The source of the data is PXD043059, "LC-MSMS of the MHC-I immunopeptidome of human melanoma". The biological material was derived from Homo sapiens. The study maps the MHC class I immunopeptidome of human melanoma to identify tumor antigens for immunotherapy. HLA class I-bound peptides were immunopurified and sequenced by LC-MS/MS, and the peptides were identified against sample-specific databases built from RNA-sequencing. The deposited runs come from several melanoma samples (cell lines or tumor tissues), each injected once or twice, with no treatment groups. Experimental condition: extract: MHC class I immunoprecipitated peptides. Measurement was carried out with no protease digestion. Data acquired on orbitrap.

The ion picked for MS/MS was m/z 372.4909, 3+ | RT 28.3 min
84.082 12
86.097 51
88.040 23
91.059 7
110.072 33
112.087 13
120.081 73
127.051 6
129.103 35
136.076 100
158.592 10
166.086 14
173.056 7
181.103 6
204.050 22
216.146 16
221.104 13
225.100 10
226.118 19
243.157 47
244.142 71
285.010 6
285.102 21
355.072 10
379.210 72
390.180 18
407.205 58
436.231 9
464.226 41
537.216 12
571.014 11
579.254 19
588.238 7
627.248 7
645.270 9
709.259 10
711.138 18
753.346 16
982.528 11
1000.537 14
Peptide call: RSYGDM[+15.9949]HSF
ID confidence: 99%
Formula: C47H66N14O16S | Monoisotopic mass: 1114.4502 Da | Precursor error: +0.6 ppm | Matched intensity: 65% | Bond coverage: 6 of 8 | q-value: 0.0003 | Organism: Homo sapiens | Observed mass: 1114.451 Da | Residues whose order the peaks leave open: R1-S2, H7-S8
Assigned peaks: y1 +F 166.086 | y3 +HS 390.180 | y4 +M[+15.9949] 537.216 | y6 +GD 709.259 | b2 +RS 244.142 | b3 +Y 407.205 | b4 +G 464.226 | b5 +D 579.254 | a2 216.146 | a3 379.210 | a4 436.231 | int GD 173.056 | int HS 225.100 | int M[+15.9949]H 285.102 | imm. D 88.040 | imm. H 110.072 | imm. R-NH3 112.087 | imm. F 120.081 | imm. Y 136.076